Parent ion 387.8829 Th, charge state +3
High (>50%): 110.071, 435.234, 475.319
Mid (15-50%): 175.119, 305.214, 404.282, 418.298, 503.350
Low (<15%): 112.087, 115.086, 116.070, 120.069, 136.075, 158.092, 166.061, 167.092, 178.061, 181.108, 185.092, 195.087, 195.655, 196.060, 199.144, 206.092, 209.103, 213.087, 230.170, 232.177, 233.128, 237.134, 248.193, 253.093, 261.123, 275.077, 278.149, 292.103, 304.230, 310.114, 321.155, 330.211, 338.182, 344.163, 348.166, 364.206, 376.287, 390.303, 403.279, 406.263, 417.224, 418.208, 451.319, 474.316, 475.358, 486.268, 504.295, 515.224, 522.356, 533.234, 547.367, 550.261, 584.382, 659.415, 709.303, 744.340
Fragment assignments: y1 (175.119) | y2 (338.182) | y3 (435.234) | y4 (550.261) | y5 2+ (344.163) | y6 (744.340) | b1 (418.298) | b2 (475.319) | b4 2+ (364.206) | y1-NH3 (158.092) | y2-NH3 (321.155) | y3-H2O (417.224) | y3-NH3 (418.208) | y4-NH3 (533.234) | a1 (390.303) | a3 (584.382) | int(GH-CO) (167.092) | int(DP-CO) (185.092) | int(GH) (195.087) | int(DP) (213.087) | int(PY-CO) (233.128) | int(HD) (253.093) | int(PY) (261.123) | int(GHD) (310.114) | imm(H) (110.071) | imm(R-NH3) (112.087) | imm(Y) (136.075) | whole tag (305.214)
Leading candidate: (+304.21)-LGHDPYR, firm, 99%
Mods: a TMTpro tag on the N-terminus
Chemical formula: C46[13C]7H81N13[15N]2O14
Monoisotopic mass: 1160.6263 Da
Mass error: +0.5 ppm
Matched intensity: 72%
Cleavages seen: 6 of 6
Protein match: Protein SON (Son, Q9QX47)
Order not fixed by the main ion series: none

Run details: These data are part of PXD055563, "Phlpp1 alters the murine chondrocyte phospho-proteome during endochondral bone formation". Sample species: Mus musculus. Sample details: material: chondrocytes; extract: total protein (unenriched); fraction: 02. Enzyme used for proteolysis: trypsin. Run on Orbitrap Fusion Lumos.